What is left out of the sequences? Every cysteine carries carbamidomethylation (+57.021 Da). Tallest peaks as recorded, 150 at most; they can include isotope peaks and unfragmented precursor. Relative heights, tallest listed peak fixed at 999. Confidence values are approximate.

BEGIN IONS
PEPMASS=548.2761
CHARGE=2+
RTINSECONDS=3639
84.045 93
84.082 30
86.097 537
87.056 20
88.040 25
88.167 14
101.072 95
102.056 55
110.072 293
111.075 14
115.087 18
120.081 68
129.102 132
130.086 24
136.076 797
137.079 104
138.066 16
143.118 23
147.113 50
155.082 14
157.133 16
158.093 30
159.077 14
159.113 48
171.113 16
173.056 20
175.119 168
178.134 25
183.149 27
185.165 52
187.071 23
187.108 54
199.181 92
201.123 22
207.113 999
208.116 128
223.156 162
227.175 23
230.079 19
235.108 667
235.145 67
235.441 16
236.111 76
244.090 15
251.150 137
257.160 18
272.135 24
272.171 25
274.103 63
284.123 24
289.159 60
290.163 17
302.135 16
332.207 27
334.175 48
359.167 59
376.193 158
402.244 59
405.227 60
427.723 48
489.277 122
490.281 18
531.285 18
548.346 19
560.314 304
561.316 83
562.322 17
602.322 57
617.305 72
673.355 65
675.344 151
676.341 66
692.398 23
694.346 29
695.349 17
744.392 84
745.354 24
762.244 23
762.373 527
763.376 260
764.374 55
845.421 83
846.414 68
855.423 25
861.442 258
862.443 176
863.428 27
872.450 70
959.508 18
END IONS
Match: AYVSDALSGGR 99%
Mods: none
Formula: C46H74N14O17
Intensity explained: 70%
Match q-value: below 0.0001
Neutral mass: 1094.538 Da
Order not shown by the fragments: A1-Y2
Annotation: 86.097 Imm-L/I, 88.040 Imm-D, 136.076 Imm-Y, 137.079 Imm-Y M+1, 158.093 y1-NH3, 159.077 internal-DA-CO, 159.113 internal-VS-CO, 175.119 y1, 187.071 internal-DA, 187.108 internal-VS, 201.123 internal-LS, 207.113 a2, 208.116 a2 M+1, 235.108 b2, 236.111 b2 M+1, 272.135 y3-NH3, 274.103 internal-SDA, 284.123 internal-VSD-H2O, 289.159 y3, 290.163 y3 M+1, 302.135 internal-VSD, 334.175 b3, 359.167 y4-NH3, 376.193 y4, 489.277 y5, 490.281 y5 M+1, 560.314 y6, 561.316 y6 M+1, 562.322 y6 M+2, 675.344 y7, 676.341 y7 M+1, 762.373 y8, 763.376 y8 M+1, 764.374 y8 M+2, 861.442 y9, 862.443 y9 M+1

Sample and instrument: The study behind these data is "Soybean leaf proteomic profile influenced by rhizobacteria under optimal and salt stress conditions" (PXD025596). The material is from Glycine max. Conditions of this sample: material: leaf; setting: growth chamber, vermiculite; time: 28 days after planting. Digestion protease: trypsin. Instrument for these spectra: Q Exactive HF.